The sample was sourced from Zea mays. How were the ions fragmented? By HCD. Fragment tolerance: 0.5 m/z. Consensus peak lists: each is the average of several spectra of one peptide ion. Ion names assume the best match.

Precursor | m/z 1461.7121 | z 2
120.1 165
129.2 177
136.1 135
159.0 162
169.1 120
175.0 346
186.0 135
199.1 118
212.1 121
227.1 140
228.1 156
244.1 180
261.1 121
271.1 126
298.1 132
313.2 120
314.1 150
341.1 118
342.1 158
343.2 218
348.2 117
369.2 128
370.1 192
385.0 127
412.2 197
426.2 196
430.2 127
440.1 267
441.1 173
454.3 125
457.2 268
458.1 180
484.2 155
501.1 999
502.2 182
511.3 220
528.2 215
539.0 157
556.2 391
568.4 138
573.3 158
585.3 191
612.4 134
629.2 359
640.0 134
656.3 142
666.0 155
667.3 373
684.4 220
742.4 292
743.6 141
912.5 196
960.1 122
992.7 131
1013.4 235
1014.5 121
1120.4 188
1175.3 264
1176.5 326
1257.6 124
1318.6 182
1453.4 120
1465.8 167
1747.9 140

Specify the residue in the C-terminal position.
The residue is arginine (R).

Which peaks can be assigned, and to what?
[(501.1, "y4"), (556.2, "b5"), (667.3, "b6-NH3"), (629.2, "y5"), (175.0, "y1"), (1176.5, "y10"), (742.4, "y6"), (457.2, "b4"), (440.1, "b4-NH3"), (1013.4, "b9-H2O or y9"), (684.4, "b6"), (343.2, "b3"), (528.2, "a5"), (912.5, "y8"), (502.2, "y4+i"), (1318.6, "y12"), (244.1, "b2"), (1465.8, "y13"), (120.1, "Imm-F"), (484.2, "y4-NH3"), (656.3, "a6"), (1747.9, "y16"), (136.1, "Imm-Y")]

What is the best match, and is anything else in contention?
* WGVNVQPYSGSPANFAAYTGLLQPNDR 99%

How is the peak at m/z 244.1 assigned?
Peak m/z 244.1 -> b2: the first 2 residues (WG), charge 1+.

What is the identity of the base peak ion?
mz=501.1; ion=y4; description=the last 4 residues (PNDR), charge 1+

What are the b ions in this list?
b2, b3, b4, b5 and b6.